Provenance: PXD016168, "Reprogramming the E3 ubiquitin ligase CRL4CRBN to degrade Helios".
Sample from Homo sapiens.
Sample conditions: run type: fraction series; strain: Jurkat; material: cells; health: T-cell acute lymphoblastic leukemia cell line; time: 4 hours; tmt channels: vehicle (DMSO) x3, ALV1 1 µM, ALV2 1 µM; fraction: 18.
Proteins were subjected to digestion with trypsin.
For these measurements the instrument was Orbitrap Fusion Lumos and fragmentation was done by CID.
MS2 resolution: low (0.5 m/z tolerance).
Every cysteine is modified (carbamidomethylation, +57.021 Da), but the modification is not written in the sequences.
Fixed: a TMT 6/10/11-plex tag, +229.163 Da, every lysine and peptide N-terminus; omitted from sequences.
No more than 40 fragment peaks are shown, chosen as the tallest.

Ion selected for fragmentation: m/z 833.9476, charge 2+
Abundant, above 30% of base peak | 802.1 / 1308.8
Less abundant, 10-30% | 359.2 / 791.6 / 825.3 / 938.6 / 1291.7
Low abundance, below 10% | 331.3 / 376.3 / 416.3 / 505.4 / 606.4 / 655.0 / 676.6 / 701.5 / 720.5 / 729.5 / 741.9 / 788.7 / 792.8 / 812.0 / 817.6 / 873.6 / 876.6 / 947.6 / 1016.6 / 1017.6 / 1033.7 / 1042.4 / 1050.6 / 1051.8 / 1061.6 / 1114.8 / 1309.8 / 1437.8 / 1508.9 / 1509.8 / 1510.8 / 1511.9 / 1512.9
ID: EPCLFANTEK (0.99)
Modified residues: only the fixed ones
Molecular formula: C68[13C]8H121N15[15N]2O22S
Calculated monoisotopic mass: 1665.8802 Da
Precursor error: +0.3 ppm
Explained intensity: 50%
Protein match: Kinesin-like protein KIF15 (KIF15, Q9NS87)
Species: Homo sapiens
Precursor neutral mass: 1665.881 Da
Order not fixed by the main ion series: P2-C3
Ions assigned: 331.3 is a1 | 359.2 is b1 | 376.3 is y1 | 505.4 is y2 | 606.4 is y3 | 655.0 is y9++ | 701.5 is a4 | 720.5 is y4 | 729.5 is b4 | 791.6 is y5 | 825.3 is prec-H2O++ | 876.6 is b5 | 938.6 is y6 | 947.6 is b6 | 1051.8 is y7 | 1061.6 is b7 | 1291.7 is b9 | 1308.8 is y9 | 1309.8 is y9 iso1